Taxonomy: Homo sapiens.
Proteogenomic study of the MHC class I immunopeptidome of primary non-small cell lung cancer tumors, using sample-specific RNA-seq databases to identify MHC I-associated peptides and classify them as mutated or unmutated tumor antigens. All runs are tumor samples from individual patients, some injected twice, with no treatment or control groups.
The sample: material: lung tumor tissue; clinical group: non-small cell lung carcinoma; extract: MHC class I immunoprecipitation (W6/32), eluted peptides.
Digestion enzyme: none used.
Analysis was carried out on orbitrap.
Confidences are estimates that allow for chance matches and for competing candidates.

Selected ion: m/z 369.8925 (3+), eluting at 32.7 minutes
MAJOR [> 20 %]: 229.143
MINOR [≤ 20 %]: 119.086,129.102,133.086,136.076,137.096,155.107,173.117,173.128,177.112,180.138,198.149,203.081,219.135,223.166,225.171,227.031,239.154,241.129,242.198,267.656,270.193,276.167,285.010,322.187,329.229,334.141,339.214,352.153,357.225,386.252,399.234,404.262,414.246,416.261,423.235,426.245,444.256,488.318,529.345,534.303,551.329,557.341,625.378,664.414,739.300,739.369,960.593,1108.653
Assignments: y2+ +RF at 322.187, y3+ +T at 423.235, y4+ +K at 551.329, y4++ at 276.167, y5+ +I at 664.414, b2+ +RL at 270.193, b3+ +S at 357.225, b4+ +S at 444.256, b5+ +I at 557.341, y4-NH3+ at 534.303, y4-NH3++ at 267.656, b3-H2O+ at 339.214, b4-H2O+ at 426.245, a2+ at 242.198, a3+ at 329.229, a4+ at 416.261, a5+ at 529.345, int(KTR) at 386.252
Top hit: RLSSIKTRF (confident, 99%)
Modified residues: none | Mass error: -0.3 ppm | Share of listed intensity explained: 32% | Bonds covered: 6 of 8 | Taxon: Homo sapiens | Order not fixed by the main ion series: R1-L2, R8-F9